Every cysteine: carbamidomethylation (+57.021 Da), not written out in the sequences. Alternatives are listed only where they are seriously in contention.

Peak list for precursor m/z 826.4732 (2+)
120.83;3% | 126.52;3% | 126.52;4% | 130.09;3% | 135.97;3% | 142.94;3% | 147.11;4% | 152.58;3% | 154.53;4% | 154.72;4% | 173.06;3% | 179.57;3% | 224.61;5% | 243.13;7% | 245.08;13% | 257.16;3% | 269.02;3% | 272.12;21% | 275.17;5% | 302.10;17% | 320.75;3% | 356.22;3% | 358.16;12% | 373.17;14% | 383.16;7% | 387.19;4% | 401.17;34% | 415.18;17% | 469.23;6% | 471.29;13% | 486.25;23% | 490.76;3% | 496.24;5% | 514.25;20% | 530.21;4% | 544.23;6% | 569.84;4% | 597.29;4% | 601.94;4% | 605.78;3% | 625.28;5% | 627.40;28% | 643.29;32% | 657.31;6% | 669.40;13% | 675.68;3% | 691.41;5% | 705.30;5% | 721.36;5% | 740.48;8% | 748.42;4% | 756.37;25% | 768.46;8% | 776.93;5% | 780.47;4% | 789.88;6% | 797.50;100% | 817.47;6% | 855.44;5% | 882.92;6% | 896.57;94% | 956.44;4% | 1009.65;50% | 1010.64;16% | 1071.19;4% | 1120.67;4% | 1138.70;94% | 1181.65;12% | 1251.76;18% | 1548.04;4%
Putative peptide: VGDEIEIVGIRPVQK, firm, 99%
Modified residues: none
Formula: C73H126N20O23
Backbone bonds with an ion: 13 of 14
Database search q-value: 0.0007
Observed mass: 1650.932 Da
Residues the ladder does not order: P12-V13
Peak assignments:
y(1): 147.11
y(2): 275.17
y(4): 471.29
y(5): 627.40
y(6): 740.48
y(7): 797.50
y(8): 896.57
y(9): 1009.65
y(10): 1138.70
y(10)(2+): 569.84
y(11): 1251.76
y(13)(2+): 748.42
y(14)(2+): 776.93
b(3): 272.12
b(4): 401.17
b(5): 514.25
b(6): 643.29
b(7): 756.37
b(8): 855.44
b(11): 1181.65
y(1)-17: 130.09
y(2)-18: 257.16
y(7)-17: 780.47
y(10)-18: 1120.67
b(4)-18: 383.16
b(5)-18: 496.24
b(6)-18: 625.28
a(4): 373.17
a(5): 486.25
prec-18(2+): 817.47
int. GD: 173.06
int. EI: 243.13
int. DE: 245.08
int. GDE: 302.10
int. IEI: 356.22
int. DEI: 358.16
int. GDEI: 415.18

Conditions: Digested with trypsin. Instrument and fragmentation method: Q Exactive, HCD.